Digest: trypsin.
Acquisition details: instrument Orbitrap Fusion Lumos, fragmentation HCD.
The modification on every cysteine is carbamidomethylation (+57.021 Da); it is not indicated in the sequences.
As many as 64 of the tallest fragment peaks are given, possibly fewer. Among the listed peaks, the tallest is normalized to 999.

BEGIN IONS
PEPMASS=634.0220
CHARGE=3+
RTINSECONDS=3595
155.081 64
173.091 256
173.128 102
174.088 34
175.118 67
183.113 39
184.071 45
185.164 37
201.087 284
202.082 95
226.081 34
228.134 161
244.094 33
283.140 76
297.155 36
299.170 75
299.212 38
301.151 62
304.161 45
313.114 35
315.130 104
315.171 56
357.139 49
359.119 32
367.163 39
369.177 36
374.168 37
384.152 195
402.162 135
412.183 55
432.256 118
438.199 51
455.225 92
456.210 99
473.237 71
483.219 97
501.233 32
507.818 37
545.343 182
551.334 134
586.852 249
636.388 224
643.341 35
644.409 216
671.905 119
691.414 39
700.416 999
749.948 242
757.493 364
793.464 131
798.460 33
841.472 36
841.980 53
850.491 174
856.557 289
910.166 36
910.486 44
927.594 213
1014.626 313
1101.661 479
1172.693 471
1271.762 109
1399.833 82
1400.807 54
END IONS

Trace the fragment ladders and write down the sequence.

At charge 3+, a precursor m/z of 634.0220 gives a neutral mass of 1899.044 Da.

y ladder, read from the C-terminal end, beginning with water plus a proton (19.018):
y1 175.118: +156.100 = R
y2 304.161: +129.043 = E
y3 432.256: +128.095 = K
y4 545.343: +113.087 = L/I
y5 644.409: +99.066 = V
y6 757.493: +113.084 = L/I
y7 856.557: +99.064 = V
y8 927.594: +71.037 = A
y9 1014.626: +87.032 = S
y10 1101.661: +87.035 = S
y11 1172.693: +71.032 = A
y12 1271.762: +99.069 = V
y? 1399.833: +128.071 = a gap that fits Q, or A + G (order open)
Final y -> MH+: 500.22 = residues left unassigned

Reading from the N-terminal end, the b series starts at a proton (1.007):
b2 201.087: +200.080 = a gap that fits A + E (order open)
b3 315.130: +114.043 = N
b4 402.162: +87.032 = S
b5 501.233: +99.071 = V

Combined: [200.080]NSV[128.071]VASSAVLVLKER. These steps give only the mass of each gap. L = Leu or Ile.

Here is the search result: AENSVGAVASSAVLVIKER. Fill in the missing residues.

- AE: calculated 200.080, observed 200.080
- GA: calculated 128.059, observed 128.071
Calculated mass 1899.043 Da; observed 1899.044 Da.

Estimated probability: 99%
Interpreted peaks: 173.091 (a2), 174.088 (NS-CO internal), 175.118 (y1), 184.071 (NS-H2O internal), 201.087 (b2), 202.082 (NS internal), 226.081 (EN-H2O internal), 228.134 (VGA internal), 244.094 (EN internal), 283.140 (NSV-H2O internal), 299.170 (GAVA internal), 301.151 (NSV internal), 304.161 (y2), 315.130 (b3), 374.168 (a4), 384.152 (b4-H2O), 402.162 (b4), 432.256 (y3), 473.237 (a5), 483.219 (b5-H2O), 501.233 (b5), 507.818 (y9++), 545.343 (y4), 551.334 (y10++), 586.852 (y11++), 636.388 (y12++), 644.409 (y5), 671.905 (y13++), 691.414 (y14-H2O++), 700.416 (y14++), 749.948 (y15++), 757.493 (y6), 793.464 (y16++), 841.472 (y17-H2O++), 841.980 (y17-NH3++), 850.491 (y17++), 856.557 (y7), 927.594 (y8), 1014.626 (y9), 1101.661 (y10), 1172.693 (y11), 1271.762 (y12), 1399.833 (y14)